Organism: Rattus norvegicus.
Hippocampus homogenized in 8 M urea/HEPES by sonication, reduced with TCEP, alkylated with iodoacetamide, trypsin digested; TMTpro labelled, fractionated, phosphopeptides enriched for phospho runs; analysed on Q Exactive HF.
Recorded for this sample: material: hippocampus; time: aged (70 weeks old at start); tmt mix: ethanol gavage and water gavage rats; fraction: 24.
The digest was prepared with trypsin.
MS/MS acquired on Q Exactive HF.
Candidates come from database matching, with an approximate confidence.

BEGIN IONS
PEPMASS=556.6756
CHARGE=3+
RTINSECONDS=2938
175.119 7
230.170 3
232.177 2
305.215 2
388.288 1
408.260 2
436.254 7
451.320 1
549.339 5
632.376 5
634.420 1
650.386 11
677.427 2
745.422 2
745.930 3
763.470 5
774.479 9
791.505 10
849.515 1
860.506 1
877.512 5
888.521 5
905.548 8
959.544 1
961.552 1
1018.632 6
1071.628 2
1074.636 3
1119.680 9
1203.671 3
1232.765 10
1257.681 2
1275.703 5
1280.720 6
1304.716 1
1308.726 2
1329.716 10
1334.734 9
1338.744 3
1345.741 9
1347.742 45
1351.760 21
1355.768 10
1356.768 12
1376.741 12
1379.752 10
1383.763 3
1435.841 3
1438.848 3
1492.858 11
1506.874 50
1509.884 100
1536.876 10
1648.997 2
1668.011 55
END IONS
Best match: (+304.21)-MLTINPSK(+304.21)R (prob. 99%)
Chemical formula: C61[13C]14H132N16[15N]4O19S
Calculated mass: 1667.0049 Da
Mass error: +0.0 ppm
Matched intensity: 31%
Cleavages seen: 6 of 8
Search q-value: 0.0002
Protein match: Calcium/calmodulin-dependent protein kinase type II subunit alpha (Camk2a, P11275)
Precursor neutral mass: 1667.005 Da
Order taken from the database: P6-K8
Fragment ions:
* 1668.011 = p
* 650.386 = b_3
* 1232.765 = y_8
* 791.505 = y_4
* 1119.680 = y_7
* 774.479 = y_4-NH3
* 905.548 = y_5
* 436.254 = b_1
* 175.119 = y_1
* 1018.632 = y_6
* 549.339 = b_2
* 877.512 = b_5
* 632.376 = b_3-H2O
* 763.470 = b_4
* 888.521 = y_5-NH3
* 305.215 = tag ion
* 677.427 = y_3-NH3
* 408.260 = a_1
* 849.515 = a_5